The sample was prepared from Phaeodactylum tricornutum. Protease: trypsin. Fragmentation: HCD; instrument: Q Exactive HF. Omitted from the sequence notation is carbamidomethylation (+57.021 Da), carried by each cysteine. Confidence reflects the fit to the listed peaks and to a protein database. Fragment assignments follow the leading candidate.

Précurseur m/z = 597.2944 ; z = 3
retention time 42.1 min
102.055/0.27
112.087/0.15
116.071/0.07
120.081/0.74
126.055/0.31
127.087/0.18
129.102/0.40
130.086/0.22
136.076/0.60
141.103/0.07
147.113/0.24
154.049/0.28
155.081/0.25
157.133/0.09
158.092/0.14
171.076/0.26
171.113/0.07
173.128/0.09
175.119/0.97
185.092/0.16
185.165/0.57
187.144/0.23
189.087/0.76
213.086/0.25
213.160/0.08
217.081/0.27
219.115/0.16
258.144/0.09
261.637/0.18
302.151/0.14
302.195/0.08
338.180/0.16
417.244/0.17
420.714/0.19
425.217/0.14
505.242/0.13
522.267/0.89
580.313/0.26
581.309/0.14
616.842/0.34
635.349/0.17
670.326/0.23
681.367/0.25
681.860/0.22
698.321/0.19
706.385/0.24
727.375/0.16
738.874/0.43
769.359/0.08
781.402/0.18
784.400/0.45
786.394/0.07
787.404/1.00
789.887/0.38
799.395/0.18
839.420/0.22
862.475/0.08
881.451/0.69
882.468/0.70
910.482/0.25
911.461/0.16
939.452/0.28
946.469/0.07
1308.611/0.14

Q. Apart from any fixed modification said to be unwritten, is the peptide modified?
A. No, none.

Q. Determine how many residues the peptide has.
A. The peptide is 16 residues long.

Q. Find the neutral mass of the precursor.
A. A neutral mass of 1788.861 Da follows from (m/z − 1.00728) × 3.

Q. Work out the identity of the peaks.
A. imm. E = 102.055, imm. R-17 = 112.087, imm. Y = 136.076, y1-17 = 158.092, y1 = 175.119, a2 = 189.087, b2 = 217.081, y4(2+) = 261.637, y2 = 338.180, y3 = 425.217, y4-17 = 505.242, y4 = 522.267, y11(2+) = 616.842, y5 = 635.349, y12(2+) = 681.367, y6 = 706.385, y13(2+) = 738.874, y14(2+) = 787.404, y8 = 862.475

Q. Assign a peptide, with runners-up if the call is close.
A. SEPDEVRDGVALPSYR
Certainty: very strong, 99%
Other possibilities: none in contention

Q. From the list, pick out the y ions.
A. y1, y2, y3, y4, y5, y6, y8, y11, y12, y13 and y14.

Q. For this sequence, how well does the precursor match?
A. That is an error of -1.6 ppm, since the calculated m/z is 597.2954.